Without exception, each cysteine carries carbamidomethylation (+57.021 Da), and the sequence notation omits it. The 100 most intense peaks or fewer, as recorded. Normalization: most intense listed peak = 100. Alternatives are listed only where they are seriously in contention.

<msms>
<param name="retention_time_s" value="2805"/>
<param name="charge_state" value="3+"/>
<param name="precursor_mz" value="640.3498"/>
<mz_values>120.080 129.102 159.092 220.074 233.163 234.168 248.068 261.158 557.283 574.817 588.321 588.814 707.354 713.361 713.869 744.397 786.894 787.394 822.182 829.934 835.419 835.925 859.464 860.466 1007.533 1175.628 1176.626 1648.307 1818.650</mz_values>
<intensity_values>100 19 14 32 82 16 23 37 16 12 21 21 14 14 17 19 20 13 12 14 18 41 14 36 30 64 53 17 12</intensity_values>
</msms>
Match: FIINQQPAFDEIDLKK
Confidence: 90%
PTMs: none | Formula: C89H139N21O26 | Calculated mass: 1918.0200 Da | Error: +3.9 ppm | Matched intensity: 59% | Bonds covered: 4 of 15 | Order not shown by the fragments: F1-I2, I3-Q6, P7-A8, D10-K16
Peak labels: 120.080 immonium F; 129.102 y1-H2O; 233.163 a2; 234.168 a2 M+1; 261.158 b2; 744.397 b6; 829.934 y14++; 860.466 y7; 1007.533 y8; 1175.628 y10; 1176.626 y10 M+1

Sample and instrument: Species: Caenorhabditis elegans. Conditions of this sample: material: embryos; treatment: heat stress (26 °C); extract: GFP-Trap immunoprecipitation. Proteolysis: trypsin. For these measurements the instrument was Orbitrap Exploris 480 and fragmentation was done by HCD.